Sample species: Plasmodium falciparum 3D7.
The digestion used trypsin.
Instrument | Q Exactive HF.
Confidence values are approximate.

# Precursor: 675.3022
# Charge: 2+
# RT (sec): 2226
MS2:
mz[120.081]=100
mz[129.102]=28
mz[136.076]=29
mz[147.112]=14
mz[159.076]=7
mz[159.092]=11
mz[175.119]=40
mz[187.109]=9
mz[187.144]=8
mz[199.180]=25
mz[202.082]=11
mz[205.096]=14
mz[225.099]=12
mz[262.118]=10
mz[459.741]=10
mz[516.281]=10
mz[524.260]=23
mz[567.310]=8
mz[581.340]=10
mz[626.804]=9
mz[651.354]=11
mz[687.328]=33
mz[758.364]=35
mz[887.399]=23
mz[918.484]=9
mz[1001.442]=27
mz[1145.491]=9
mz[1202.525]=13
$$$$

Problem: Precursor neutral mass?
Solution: Multiplying (m/z − 1.00728) by 2 gives a neutral mass of 1348.590 Da.

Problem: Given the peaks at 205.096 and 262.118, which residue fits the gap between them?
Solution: The step is 57.022; glycine (G) has residue mass 57.021 and matches it.

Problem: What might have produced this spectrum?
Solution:
  FGGSNEAYCFVR (99%)

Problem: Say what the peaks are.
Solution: 120.081: imm F, 136.076: imm Y, 175.119: y1, 202.082: internal SN, 205.096: b2, 262.118: b3, 524.260: y4, 687.328: y5, 758.364: y6, 887.399: y7, 1001.442: y8, 1145.491: y10, 1202.525: y11

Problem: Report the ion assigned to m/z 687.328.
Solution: The ion observed at m/z 687.328 is y5. It represents the last 5 residues (YCFVR), charge 1+.

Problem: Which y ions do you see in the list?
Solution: y1, y4, y5, y6, y7, y8, y10 and y11.